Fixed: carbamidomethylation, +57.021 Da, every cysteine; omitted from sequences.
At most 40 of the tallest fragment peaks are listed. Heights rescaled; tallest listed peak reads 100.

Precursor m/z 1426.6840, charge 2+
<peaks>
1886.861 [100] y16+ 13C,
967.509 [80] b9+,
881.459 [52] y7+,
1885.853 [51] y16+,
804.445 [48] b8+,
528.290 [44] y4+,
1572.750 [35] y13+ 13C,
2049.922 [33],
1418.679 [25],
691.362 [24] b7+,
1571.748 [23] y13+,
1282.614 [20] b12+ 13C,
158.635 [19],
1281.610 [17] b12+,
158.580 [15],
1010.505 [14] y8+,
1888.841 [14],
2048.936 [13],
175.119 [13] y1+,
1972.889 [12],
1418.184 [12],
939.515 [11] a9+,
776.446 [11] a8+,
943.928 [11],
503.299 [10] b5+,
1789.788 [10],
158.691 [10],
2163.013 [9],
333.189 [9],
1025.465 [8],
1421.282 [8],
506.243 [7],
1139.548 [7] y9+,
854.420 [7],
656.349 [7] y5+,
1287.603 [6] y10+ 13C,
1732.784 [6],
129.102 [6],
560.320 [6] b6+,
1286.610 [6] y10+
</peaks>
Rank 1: GKGIFGMIYPGCPSTFEEPQQPQQR
Assignment confidence: 99%
Close rivals: none in contention
Modifications: only the fixed ones | Formula: C126H190N34O38S2 | Calculated monoisotopic mass: 2851.3422 Da | Precursor neutral mass: 2851.353 Da | Termini: one end was not made by the enzyme

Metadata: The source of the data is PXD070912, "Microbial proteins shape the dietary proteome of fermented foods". Recorded for this sample: material: tempeh; extract: SDS lysate, S-Trap tryptic peptides. Protein digestion was performed with trypsin. The mass spectrometer used was Orbitrap Exploris 480, with HCD as the fragmentation method.